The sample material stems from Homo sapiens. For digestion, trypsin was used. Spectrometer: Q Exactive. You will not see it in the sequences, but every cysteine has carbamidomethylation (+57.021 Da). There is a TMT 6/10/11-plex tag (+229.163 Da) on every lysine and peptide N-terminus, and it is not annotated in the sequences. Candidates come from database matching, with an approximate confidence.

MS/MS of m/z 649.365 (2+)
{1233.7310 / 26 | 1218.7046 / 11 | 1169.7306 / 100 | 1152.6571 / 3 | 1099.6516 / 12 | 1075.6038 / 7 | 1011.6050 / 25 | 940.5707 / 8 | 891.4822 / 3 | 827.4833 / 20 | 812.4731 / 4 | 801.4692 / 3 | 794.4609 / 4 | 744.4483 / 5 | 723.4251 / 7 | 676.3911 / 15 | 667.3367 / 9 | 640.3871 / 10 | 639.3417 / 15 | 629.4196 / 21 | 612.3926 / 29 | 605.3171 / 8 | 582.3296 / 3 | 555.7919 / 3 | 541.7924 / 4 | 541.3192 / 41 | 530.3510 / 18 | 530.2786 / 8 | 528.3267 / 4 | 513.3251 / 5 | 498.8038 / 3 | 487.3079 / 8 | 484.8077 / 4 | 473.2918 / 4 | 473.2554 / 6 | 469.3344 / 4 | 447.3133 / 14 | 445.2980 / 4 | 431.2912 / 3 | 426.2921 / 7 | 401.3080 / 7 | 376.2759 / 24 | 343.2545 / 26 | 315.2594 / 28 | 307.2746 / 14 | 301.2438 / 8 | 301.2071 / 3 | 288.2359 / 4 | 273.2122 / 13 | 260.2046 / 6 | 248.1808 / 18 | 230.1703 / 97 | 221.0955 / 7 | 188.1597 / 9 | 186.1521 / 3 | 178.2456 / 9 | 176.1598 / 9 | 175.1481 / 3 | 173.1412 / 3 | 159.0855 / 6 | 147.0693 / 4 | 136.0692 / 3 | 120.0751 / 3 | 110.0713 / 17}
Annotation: 376.2759 [y1 +K], 447.3133 [y2 +A], 343.2545 [b1 +L], 605.3171 [b3 +M[+15.9949]D], 530.3510 [y3-CH4SO], 629.4196 [y4-CH4SO], 676.3911 [y4-NH3], 744.4483 [y5-CH4SO], 891.4822 [y6-CH4SO], 426.2921 [b2-CH4SO], 541.3192 [b3-CH4SO], 640.3871 [b4-CH4SO], 315.2594 [a1], 230.1703 [intact tag]
Sequence: LM[+15.9949]DVM[+15.9949]AK
Probability correct: 0.90
Modifications: oxidation on M2 and oxidation on M5 | Formula: C50[13C]8H102N10[15N]2O16S2 | Theoretical neutral mass: 1296.7187 Da | Intensity explained: 39% | Bond coverage: 4 of 6 | Protein match: Splicing factor 3A subunit 3 (SF3A3, Q12874) | Stretches of unproven order: M2-D3, V4-M5